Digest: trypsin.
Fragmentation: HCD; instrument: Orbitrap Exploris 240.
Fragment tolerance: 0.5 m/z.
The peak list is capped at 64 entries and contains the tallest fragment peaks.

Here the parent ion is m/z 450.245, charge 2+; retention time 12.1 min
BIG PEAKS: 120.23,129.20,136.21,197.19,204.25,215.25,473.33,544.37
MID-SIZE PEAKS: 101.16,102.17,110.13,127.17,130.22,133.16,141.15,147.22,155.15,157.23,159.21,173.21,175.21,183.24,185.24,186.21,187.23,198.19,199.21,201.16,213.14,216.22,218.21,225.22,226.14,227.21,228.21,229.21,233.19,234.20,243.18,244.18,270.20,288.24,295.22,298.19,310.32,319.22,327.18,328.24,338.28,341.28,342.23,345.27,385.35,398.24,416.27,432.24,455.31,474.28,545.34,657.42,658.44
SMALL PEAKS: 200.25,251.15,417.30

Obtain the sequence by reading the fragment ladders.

With m/z 450.245 and charge 2+, the precursor has a neutral mass of 898.475 Da.

Starting from water plus a proton (19.018), the y series reads from the C-terminus:
y1 147.22: +128.20 = K/Q
y2 204.25: +57.03 = G
y3 319.22: +114.97 = D
y4 416.27: +97.05 = P
y5 473.33: +57.06 = G
y6 544.37: +71.04 = A
y7 657.42: +113.05 = L/I
End of the y ladder to MH+: 242.06 = possibly E + L/I, or K/Q + N (order not shown)

So far the sequence reads <gap 242.06>LAGPDG(K/Q), with masses in place of the unread parts. Mass does not tell L from I, so L stands for either.

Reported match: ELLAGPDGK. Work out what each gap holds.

Gap 242.06 -> EL (242.127)
Whole peptide: calculated 898.476 Da, measured 898.475.

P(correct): 0.99
Assigned peaks: 102.17 a1, 129.20 y1-18, 147.22 y1, 186.21 y2-18, 187.23 y2-17, 204.25 y2, 215.25 a2, 225.22 b2-18, 243.18 b2, 319.22 y3, 328.24 a3, 338.28 b3-18, 416.27 y4, 417.30 y4+i, 455.31 y5-18, 473.33 y5, 474.28 y5+i, 544.37 y6, 657.42 y7